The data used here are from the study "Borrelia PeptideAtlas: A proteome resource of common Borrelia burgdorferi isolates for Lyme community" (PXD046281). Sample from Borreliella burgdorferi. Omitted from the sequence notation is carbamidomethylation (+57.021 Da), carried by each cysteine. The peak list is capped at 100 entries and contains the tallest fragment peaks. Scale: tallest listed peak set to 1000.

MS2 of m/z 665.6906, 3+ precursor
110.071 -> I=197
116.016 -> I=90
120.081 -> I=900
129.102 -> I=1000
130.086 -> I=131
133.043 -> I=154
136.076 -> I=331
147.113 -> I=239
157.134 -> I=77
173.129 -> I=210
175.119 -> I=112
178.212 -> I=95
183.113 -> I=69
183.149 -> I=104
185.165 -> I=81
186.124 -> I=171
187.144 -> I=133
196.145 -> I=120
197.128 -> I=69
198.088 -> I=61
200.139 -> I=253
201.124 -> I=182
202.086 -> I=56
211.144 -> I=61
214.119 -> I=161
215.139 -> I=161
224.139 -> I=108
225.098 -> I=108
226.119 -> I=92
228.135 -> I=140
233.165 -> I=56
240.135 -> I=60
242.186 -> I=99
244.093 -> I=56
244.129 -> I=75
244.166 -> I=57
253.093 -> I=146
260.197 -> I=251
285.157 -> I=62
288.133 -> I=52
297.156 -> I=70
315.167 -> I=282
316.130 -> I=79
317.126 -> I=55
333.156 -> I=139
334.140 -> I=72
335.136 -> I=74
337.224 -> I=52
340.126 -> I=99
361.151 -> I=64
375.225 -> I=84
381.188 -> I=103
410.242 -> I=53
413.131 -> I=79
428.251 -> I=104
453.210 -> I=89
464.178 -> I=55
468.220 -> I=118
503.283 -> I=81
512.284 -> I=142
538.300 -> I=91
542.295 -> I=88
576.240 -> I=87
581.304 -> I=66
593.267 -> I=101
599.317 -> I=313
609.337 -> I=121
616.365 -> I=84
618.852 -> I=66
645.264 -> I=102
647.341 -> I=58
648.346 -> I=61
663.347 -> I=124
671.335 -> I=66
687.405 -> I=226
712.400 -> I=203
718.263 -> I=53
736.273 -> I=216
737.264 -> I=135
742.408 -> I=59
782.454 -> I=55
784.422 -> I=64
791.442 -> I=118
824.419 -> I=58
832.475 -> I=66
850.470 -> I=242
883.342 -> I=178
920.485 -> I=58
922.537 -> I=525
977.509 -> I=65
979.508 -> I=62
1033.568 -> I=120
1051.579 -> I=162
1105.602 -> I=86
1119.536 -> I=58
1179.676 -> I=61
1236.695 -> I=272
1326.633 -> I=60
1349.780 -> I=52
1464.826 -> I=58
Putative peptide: KSRLIIY(ph)ENFDYILK
Confidence in the match: good, 85%
Runners-up: nothing close
Mods: phosphorylation on Y7 | Precursor error: +11.1 ppm | Share of listed intensity explained: 23% | Backbone bonds with an ion: 3 of 14 | Neutral mass: 1994.050 Da | Stretches of unproven order: K1-Y12
What each peak is: 120.081 -> imm. F, 129.102 -> y1-H2O, 130.086 -> y1-NH3, 136.076 -> imm. Y, 147.113 -> y1, 187.144 -> y3²⁺, 242.186 -> y2-H2O, 260.197 -> y2